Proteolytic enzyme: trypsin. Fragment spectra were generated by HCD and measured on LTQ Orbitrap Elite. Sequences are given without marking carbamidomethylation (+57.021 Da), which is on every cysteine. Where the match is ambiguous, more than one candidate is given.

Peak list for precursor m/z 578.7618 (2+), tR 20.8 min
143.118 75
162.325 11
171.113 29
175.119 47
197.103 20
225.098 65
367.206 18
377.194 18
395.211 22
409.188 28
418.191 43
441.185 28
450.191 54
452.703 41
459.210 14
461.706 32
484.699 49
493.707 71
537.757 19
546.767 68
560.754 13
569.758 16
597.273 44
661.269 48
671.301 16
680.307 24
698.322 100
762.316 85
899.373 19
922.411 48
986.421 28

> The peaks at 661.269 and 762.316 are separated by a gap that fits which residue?
The match is threonine (T): gap 101.047, residue mass 101.048.

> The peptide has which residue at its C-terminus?
That is arginine (R).

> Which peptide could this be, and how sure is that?
AVSHTSDM[Oxidation]HR
Estimated probability: 0.90
Not ruled out: AVSHTSDMH[Oxidation]R (0.10)
The site of the modification is ambiguous.

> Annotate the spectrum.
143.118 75 a(2)
162.325 11 unassigned
171.113 29 b(2)
175.119 47 y(1)
197.103 20 int(SH-CO)
225.098 65 int(SH)
367.206 18 unassigned
377.194 18 b(4)-H2O
395.211 22 y(3)-CH4SO
409.188 28 unassigned
418.191 43 y(7)-CH4SO++
441.185 28 y(7)-H2O++
450.191 54 y(7)++
452.703 41 unassigned
459.210 14 y(3)
461.706 32 y(8)-CH4SO++
484.699 49 y(8)-H2O++
493.707 71 y(8)++
537.757 19 unassigned
546.767 68 unassigned
560.754 13 unassigned
569.758 16 parent-H2O++
597.273 44 y(5)-CH4SO
661.269 48 y(5)
671.301 16 unassigned
680.307 24 b(7)-H2O
698.322 100 y(6)-CH4SO
762.316 85 y(6)
899.373 19 y(7)
922.411 48 y(8)-CH4SO
986.421 28 y(8)

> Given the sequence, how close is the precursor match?
Taking 578.7618 as the calculated m/z, the error equals -0.1 ppm.

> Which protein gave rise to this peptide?
Adenylyl cyclase-associated protein 1 (CAP1, Q01518), residues 20 to 29.

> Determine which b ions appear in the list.
b2.

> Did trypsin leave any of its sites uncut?
No.